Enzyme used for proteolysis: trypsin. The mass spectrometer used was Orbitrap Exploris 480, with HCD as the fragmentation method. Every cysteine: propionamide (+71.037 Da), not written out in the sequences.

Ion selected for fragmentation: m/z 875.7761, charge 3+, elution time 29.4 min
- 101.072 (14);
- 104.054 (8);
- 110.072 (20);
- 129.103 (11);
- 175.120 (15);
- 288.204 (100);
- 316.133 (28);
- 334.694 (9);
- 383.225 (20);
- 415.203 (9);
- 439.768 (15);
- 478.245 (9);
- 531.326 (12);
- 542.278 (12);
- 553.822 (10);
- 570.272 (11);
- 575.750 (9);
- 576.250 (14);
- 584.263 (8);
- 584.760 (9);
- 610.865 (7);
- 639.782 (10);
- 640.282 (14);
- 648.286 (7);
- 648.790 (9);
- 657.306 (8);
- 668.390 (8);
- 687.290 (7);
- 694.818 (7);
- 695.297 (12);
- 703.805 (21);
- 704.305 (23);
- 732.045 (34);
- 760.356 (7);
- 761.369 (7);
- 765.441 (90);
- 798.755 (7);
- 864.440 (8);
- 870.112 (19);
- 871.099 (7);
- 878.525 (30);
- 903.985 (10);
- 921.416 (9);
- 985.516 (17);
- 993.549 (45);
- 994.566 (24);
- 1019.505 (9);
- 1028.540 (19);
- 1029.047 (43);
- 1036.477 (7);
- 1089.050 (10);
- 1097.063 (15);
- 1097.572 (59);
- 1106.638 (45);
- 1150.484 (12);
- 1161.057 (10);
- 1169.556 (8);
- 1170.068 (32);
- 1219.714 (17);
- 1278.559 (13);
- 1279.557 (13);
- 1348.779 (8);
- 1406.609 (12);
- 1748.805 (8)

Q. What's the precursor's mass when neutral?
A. The value is 2624.306 Da, the product of (m/z − 1.00728) and 3.

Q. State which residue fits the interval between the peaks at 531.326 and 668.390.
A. The interval measures 137.064 and matches histidine (H), residue mass 137.059.

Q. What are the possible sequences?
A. MTTVHSYTNDQQILDLPHKDLR
Match probability: 0.99
Not ruled out: none

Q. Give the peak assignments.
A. {"101.072": "Q immonium", "104.054": "M immonium", "110.072": "H immonium", "175.120": "y1", "288.204": "y2", "316.133": "b3-H2O", "334.694": "y5^2", "383.225": "y6^2", "415.203": "b4-H2O", "439.768": "y7^2", "478.245": "int. PHKD", "531.326": "y4", "542.278": "a5", "553.822": "y9^2", "570.272": "b5", "575.750": "b10^2", "639.782": "b11^2", "640.282": "b11^2 iso1", "657.306": "b6", "668.390": "y5", "695.297": "b12-NH3^2", "703.805": "b12^2", "704.305": "b12^2 iso1", "760.356": "b13^2", "765.441": "y6", "870.112": "parent-NH3^3", "878.525": "y7", "921.416": "b8", "993.549": "y8", "1019.505": "y17-H2O^2", "1028.540": "y17^2", "1029.047": "y17^2 iso1", "1097.063": "y18^2", "1106.638": "y9", "1150.484": "b10", "1161.057": "b20-NH3^2", "1169.556": "b20^2", "1219.714": "y10", "1278.559": "b11", "1279.557": "b11 iso1", "1406.609": "b12"}